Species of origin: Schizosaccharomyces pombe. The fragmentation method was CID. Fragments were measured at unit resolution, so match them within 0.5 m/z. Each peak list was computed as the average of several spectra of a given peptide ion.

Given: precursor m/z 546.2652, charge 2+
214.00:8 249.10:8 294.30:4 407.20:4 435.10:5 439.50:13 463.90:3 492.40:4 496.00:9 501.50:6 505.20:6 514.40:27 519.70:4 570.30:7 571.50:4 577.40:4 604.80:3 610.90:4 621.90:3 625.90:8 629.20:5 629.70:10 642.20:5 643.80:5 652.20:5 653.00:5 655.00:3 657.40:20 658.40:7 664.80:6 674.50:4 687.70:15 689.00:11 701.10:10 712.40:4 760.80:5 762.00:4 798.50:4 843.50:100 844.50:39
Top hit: TM[Oxidation]WSYLFK
P(correct): 99%
Mods: oxidation on M2; Chemical formula: C53H74N10O13S; From protein: CRAL-TRIO domain-containing protein C3H8.02 (SPAC3H8.02, Q10138); Protein's organism: Schizosaccharomyces pombe
Annotated peaks: 249.10 b(2); 294.30 y(2); 435.10 b(3); 496.00 y(7)^2+; 570.30 y(4); 657.40 y(5); 658.40 y(5) iso1; 798.50 b(6); 843.50 y(6); 844.50 y(6) iso1